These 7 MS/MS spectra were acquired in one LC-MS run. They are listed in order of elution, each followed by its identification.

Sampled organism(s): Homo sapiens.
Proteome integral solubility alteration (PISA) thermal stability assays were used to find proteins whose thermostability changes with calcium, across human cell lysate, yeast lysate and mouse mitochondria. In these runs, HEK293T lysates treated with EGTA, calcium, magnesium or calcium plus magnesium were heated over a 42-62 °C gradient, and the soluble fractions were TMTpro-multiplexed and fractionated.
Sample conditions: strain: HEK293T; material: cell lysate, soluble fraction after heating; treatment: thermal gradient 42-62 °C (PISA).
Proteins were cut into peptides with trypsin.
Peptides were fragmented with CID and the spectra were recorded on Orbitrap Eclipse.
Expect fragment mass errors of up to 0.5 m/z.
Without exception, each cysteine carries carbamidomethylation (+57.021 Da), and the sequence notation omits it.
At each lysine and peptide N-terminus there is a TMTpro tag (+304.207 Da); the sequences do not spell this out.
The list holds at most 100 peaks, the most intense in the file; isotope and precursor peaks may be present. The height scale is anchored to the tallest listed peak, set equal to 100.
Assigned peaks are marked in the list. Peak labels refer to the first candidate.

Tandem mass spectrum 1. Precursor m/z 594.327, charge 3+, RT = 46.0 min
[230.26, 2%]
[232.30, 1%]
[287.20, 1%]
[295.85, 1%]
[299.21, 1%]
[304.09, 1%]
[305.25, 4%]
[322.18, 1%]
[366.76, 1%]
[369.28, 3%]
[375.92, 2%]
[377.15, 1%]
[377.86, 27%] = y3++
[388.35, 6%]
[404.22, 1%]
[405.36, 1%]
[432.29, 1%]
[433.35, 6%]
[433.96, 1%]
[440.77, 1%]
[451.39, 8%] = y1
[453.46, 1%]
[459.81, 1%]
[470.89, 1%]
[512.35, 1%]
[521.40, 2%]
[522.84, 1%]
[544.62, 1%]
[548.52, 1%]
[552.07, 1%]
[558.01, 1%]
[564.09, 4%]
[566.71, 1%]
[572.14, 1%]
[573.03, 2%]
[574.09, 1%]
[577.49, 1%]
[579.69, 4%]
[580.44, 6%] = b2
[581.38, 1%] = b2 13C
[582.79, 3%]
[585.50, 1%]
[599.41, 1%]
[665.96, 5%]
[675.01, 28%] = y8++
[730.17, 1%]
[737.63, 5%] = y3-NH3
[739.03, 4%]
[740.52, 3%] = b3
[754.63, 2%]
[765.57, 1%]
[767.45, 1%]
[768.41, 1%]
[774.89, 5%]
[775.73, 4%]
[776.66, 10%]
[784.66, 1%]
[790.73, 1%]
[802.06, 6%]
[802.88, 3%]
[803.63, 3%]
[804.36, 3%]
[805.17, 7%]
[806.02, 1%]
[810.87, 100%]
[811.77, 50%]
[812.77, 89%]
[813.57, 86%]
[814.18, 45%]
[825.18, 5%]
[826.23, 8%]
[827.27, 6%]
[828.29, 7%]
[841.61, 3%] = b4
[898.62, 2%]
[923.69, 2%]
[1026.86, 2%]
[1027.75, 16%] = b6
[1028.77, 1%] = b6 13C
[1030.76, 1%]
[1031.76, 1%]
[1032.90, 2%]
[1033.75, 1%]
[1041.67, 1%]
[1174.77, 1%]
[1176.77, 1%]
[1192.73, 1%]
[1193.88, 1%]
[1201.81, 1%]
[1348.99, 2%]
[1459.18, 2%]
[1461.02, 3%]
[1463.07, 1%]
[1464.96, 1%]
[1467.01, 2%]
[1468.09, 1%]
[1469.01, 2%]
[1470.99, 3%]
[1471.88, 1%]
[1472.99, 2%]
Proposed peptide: QFCTGEFRK - very likely, 90%
Protein's organism: Homo sapiens; Order taken from the database: G5-E6, F7-R8

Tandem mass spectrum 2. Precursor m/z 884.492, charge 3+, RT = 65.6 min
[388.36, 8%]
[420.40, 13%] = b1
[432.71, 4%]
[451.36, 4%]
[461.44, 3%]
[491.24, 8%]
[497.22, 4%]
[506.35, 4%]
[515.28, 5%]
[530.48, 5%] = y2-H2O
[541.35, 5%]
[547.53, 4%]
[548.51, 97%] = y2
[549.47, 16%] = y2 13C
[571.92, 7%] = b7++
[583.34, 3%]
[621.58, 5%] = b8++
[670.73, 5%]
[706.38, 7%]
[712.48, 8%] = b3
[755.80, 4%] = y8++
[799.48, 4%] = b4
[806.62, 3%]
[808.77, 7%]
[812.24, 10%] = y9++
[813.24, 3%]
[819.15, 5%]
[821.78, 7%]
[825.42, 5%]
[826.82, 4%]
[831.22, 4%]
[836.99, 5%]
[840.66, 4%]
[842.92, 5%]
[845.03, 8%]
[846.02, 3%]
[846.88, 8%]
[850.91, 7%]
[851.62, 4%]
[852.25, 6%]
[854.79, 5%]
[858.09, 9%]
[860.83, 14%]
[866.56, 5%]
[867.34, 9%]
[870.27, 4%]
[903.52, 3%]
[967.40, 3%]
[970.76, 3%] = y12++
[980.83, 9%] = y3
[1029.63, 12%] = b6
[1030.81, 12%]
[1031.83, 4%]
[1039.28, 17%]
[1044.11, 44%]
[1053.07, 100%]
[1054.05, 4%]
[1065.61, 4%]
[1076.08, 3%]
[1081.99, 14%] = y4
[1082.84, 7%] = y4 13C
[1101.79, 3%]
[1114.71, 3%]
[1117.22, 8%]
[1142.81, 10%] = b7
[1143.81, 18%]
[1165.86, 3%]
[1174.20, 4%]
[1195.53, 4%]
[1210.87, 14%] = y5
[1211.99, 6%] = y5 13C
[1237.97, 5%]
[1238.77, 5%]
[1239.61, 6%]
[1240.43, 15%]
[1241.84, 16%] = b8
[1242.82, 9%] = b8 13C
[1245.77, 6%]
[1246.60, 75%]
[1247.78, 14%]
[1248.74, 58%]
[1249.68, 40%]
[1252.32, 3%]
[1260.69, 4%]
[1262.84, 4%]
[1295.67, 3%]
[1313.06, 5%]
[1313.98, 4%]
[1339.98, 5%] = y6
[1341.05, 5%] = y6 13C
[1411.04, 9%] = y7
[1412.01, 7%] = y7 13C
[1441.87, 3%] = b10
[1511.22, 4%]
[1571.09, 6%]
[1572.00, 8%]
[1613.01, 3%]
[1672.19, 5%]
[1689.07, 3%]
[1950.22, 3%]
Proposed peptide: DYESTEIVAEETKPK - near certain, 99%
Protein's organism: Homo sapiens; Order taken from the database: Y2-E3, T5-E6, P14-K15

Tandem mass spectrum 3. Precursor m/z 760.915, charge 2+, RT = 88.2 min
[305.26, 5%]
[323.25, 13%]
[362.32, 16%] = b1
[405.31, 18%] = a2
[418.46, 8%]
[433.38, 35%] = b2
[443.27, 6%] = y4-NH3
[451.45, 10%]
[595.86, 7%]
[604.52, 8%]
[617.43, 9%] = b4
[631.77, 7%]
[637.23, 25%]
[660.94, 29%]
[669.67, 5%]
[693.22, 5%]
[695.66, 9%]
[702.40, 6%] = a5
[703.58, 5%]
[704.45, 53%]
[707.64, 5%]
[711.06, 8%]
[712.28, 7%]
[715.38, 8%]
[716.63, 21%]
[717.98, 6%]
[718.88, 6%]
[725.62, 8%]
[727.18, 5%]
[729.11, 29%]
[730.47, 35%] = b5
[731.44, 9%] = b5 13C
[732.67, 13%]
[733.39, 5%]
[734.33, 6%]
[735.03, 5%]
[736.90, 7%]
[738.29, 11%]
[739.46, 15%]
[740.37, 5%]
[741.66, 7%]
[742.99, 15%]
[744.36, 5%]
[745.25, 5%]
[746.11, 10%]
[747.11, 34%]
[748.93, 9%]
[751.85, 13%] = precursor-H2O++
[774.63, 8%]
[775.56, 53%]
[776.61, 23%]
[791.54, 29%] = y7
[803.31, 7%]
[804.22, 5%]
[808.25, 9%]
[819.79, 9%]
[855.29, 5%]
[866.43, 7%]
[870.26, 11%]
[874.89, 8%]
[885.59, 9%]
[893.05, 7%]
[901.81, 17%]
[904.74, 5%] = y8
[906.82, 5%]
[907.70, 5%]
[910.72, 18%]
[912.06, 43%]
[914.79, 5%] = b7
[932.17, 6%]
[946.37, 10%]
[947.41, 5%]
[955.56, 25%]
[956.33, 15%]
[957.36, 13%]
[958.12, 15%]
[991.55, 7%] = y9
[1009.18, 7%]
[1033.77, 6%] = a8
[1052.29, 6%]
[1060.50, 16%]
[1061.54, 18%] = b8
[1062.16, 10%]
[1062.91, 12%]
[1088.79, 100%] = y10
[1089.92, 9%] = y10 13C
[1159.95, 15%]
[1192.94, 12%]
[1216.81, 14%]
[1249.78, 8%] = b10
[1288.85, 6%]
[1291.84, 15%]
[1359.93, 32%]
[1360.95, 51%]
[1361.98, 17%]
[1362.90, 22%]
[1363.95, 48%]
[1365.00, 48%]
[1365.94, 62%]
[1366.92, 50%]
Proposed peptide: GAPSLPSFMGPR - near certain, 99%
Protein's organism: Homo sapiens; Order taken from the database: P6-S7, M9-G10, P11-R12

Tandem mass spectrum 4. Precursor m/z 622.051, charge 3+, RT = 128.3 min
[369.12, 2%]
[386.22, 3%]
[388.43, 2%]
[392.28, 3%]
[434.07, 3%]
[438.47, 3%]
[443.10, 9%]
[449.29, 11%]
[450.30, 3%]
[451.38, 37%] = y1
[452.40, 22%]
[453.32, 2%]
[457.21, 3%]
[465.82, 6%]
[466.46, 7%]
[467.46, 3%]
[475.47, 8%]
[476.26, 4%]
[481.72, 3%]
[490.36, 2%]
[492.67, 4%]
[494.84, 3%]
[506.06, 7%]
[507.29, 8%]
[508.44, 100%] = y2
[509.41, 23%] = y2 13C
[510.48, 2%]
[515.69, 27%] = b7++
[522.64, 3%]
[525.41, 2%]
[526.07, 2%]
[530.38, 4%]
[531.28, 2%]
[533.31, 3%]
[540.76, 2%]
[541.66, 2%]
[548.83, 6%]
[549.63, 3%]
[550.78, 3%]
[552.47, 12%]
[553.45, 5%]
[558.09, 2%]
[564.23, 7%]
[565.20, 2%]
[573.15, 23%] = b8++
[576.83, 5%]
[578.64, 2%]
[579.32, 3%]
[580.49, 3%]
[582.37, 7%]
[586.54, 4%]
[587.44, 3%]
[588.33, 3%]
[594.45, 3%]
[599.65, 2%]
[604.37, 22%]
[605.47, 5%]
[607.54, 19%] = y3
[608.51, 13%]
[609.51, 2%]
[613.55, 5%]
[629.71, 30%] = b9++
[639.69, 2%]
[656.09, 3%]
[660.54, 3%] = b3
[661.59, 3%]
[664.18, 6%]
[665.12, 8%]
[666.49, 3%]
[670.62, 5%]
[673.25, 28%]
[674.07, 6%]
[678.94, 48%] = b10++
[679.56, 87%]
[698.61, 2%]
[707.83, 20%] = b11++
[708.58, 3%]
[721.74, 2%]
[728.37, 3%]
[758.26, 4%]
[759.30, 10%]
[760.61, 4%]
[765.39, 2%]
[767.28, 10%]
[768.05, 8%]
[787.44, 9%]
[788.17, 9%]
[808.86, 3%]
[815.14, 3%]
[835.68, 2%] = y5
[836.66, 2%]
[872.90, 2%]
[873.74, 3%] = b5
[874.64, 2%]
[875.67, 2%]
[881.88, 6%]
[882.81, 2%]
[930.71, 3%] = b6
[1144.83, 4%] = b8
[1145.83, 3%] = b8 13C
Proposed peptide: LIEVNGVDLVGK - near certain, 99%
Protein's organism: Homo sapiens; Order taken from the database: L1-E3, V4-N5

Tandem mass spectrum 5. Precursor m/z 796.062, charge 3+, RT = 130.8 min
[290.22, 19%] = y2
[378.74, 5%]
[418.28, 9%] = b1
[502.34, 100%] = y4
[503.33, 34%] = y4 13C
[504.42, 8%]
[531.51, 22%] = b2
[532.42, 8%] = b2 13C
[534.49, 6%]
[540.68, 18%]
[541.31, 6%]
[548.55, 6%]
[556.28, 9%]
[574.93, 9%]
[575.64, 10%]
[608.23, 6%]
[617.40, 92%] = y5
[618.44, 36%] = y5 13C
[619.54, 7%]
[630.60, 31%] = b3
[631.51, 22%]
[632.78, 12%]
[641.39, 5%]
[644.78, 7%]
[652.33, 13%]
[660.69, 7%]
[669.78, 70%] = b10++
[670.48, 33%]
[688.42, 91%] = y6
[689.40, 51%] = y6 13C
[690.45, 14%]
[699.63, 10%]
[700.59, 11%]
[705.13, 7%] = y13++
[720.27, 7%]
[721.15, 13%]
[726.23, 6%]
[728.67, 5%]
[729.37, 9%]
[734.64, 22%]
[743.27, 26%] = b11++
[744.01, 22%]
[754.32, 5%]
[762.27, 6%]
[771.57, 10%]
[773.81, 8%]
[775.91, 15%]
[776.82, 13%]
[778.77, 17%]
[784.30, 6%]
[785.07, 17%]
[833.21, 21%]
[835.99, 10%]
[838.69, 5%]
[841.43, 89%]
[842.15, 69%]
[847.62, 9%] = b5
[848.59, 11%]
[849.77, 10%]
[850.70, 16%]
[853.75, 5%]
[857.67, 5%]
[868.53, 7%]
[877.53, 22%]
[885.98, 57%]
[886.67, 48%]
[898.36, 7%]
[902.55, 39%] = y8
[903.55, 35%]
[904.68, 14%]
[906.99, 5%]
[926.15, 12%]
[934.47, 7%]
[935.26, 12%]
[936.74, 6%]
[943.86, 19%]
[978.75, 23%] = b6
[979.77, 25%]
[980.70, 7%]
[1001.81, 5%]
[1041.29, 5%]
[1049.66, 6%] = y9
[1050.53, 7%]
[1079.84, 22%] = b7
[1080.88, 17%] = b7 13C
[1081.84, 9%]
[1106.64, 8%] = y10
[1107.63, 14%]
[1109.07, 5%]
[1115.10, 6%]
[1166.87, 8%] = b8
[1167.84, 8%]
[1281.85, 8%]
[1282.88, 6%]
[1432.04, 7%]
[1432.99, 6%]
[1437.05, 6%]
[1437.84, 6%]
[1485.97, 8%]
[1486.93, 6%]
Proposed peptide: LIVCGMTSNGFTIADPDDR - near certain, 99%
Protein's organism: Homo sapiens; Order taken from the database: C4-G5, T12-I13, P16-D17, D18-R19

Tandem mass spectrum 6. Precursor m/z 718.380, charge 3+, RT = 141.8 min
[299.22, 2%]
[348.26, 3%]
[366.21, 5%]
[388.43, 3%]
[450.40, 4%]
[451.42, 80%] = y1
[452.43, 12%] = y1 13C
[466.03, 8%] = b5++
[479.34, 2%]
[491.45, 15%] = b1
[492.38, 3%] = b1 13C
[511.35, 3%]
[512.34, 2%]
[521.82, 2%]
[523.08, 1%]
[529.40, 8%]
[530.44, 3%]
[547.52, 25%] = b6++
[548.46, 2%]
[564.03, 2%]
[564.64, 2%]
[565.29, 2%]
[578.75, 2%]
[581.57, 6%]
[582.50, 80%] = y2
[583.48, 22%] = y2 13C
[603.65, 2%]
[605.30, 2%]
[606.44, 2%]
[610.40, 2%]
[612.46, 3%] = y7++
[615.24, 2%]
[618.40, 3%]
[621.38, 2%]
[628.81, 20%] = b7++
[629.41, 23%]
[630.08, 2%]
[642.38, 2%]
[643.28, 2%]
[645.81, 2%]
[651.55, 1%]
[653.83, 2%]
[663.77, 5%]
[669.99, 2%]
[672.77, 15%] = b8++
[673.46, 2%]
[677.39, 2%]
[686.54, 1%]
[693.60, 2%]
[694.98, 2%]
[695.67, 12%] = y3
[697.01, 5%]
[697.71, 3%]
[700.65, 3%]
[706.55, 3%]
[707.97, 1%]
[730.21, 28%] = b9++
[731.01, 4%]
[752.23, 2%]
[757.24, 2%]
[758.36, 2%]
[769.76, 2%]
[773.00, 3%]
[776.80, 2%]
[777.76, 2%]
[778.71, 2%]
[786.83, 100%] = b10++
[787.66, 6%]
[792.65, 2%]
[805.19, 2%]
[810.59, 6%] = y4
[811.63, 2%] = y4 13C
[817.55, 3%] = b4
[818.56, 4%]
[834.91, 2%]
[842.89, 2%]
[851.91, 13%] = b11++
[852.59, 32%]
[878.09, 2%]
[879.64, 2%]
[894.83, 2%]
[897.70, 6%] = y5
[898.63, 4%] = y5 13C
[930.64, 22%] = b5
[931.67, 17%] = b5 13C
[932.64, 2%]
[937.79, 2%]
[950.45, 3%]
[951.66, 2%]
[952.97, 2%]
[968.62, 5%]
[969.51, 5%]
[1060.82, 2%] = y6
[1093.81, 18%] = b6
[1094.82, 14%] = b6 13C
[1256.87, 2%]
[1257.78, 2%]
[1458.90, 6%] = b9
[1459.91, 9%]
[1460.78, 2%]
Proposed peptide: WPNDIYYSDLMK - near certain, 99%
Protein's organism: Homo sapiens; Order taken from the database: P2-D4

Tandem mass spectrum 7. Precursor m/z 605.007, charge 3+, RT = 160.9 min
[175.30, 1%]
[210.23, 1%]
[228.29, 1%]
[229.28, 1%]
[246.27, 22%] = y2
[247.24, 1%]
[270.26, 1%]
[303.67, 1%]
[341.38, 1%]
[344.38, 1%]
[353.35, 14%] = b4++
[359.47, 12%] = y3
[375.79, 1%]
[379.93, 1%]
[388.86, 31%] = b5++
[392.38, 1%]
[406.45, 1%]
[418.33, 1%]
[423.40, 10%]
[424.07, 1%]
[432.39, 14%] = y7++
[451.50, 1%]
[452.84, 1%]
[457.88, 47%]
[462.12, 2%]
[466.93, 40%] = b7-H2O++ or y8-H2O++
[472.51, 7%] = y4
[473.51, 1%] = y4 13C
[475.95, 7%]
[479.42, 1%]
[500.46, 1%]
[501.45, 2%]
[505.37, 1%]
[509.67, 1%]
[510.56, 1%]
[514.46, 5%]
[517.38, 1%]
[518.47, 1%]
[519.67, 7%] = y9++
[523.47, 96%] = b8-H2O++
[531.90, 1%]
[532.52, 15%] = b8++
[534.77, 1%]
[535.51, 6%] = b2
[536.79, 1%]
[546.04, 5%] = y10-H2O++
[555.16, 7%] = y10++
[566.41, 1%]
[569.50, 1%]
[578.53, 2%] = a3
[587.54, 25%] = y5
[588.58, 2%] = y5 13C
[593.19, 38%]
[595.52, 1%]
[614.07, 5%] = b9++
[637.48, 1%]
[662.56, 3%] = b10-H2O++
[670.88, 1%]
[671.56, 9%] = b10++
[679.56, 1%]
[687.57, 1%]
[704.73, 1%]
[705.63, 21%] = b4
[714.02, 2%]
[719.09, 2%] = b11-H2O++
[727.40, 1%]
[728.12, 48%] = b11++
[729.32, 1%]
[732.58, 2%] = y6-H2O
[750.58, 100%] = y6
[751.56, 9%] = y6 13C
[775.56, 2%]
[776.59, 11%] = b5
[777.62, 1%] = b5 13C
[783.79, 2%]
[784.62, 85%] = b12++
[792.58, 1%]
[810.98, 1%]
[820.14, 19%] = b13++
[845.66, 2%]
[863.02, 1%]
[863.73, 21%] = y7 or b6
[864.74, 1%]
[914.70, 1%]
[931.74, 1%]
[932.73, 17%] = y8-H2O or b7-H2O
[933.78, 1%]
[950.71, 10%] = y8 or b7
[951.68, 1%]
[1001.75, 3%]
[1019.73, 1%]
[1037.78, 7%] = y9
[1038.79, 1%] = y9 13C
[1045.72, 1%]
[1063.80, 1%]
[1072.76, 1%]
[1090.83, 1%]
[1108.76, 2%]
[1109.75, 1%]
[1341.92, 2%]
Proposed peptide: TEAVASSLYDILAR - near certain, 99%
Protein's organism: Homo sapiens; Order taken from the database: T1-E2, A3-V4